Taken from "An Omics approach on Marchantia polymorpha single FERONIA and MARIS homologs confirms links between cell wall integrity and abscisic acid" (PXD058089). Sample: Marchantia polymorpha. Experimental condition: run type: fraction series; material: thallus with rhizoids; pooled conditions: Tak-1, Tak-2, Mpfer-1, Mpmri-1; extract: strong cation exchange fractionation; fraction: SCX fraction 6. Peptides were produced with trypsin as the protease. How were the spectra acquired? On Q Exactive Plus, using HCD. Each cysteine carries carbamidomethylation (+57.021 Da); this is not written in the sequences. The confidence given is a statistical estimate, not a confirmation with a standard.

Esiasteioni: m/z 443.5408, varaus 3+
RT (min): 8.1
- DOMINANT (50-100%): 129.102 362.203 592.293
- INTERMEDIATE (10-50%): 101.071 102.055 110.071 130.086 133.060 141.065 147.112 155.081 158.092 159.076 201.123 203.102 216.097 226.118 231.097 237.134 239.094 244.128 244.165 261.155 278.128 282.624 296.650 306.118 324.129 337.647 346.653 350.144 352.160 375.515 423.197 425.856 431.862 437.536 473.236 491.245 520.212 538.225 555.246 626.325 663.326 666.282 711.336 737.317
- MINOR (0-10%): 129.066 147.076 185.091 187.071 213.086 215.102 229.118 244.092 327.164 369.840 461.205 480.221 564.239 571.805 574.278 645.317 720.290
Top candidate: GEHVDQATETNK (0.99)
PTMs: none
Precursor error: +0.1 ppm
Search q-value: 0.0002
Observed mass: 1327.601 Da
Residues the ladder does not order: G1-E2
Peak labels: 129.102 [y1-18] | 592.293 [y5] | 362.203 [y3] | 491.245 [y4] | 538.225 [b5] | 324.129 [b3] | 110.071 [immonium H] | 666.282 [b6] | 261.155 [y2] | 147.112 [y1] | 473.236 [y4-18] | 423.197 [b4] | 101.071 [immonium Q] | 231.097 [internal-TE] | 737.317 [b7] | 102.055 [immonium E] | 130.086 [y1-17] | 663.326 [y6] | 352.160 [internal-HVD] | 306.118 [b3-18] | 296.650 [y5^2+] | 437.536 [prec-18^3+] | 159.076 [a2] | 237.134 [internal-HV] | 520.212 [b5-18] | 244.128 [y2-17] | 216.097 [internal-TN] | 203.102 [internal-TE-28] | 645.317 [y6-18] | 574.278 [y5-18] | 187.071 [b2] | 720.290 [b7-17] | 244.092 [internal-DQ] | 480.221 [internal-HVDQ] | 213.086 [internal-TE-18] | 215.102 [internal-VD]